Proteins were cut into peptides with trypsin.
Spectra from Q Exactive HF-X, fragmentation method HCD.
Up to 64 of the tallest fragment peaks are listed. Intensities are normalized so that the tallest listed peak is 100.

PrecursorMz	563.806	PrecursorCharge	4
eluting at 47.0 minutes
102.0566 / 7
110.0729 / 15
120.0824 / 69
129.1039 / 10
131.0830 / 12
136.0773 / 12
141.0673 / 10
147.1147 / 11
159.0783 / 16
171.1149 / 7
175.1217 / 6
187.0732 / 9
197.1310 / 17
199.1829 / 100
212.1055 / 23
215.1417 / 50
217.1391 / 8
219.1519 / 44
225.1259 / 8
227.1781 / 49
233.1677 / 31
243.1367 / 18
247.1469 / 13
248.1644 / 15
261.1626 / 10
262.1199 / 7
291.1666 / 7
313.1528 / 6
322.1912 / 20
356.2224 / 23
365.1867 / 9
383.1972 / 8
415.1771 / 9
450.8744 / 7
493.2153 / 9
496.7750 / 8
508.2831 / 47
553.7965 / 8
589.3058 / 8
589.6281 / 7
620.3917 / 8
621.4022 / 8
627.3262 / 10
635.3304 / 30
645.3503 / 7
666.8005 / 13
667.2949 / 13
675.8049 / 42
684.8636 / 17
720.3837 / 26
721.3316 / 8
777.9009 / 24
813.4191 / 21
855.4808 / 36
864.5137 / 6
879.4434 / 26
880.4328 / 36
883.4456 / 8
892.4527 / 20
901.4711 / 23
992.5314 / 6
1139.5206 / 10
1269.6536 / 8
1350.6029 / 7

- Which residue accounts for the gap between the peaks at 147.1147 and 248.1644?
  For a gap of 101.0497, the match is threonine (T), with residue mass 101.0477.

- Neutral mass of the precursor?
  First m/z − 1.00728, then × 4: 2251.195 Da.

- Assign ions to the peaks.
  Imm-E 102.0566, Imm-H 110.0729, y1-H2O 129.1039, int. GT-CO 131.0830, Imm-Y 136.0773, int. GT-H2O 141.0673, y1 147.1147, int. GT 159.0783, int. IG 171.1149, int. AD 187.0732, a2 199.1829, int. LE-CO 215.1417, int. LE-H2O 225.1259, b2 227.1781, int. LE 243.1367, y2 248.1644, b3 356.2224, int. YNH 415.1771, y8 2+ 496.7750, y4 508.2831, y9 2+ 553.7965, y5-H2O 627.3262, y10 2+ 635.3304, y11 2+ 684.8636, y12 2+ 720.3837, y13 2+ 777.9009, y14 2+ 813.4191, y7 855.4808, y16-H2O 2+ 883.4456, y16 2+ 892.4527, y10 1269.6536

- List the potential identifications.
  1) LLEIGTADAVYNHPLHPYTK: 99%

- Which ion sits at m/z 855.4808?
  For m/z 855.4808, the assignment is y7: the last 7 residues (PLHPYTK), charge 1+.

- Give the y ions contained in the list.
  y1, y2, y4, y7, y8, y9, y10, y11, y12, y13, y14 and y16.

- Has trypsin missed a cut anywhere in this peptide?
  No missed sites.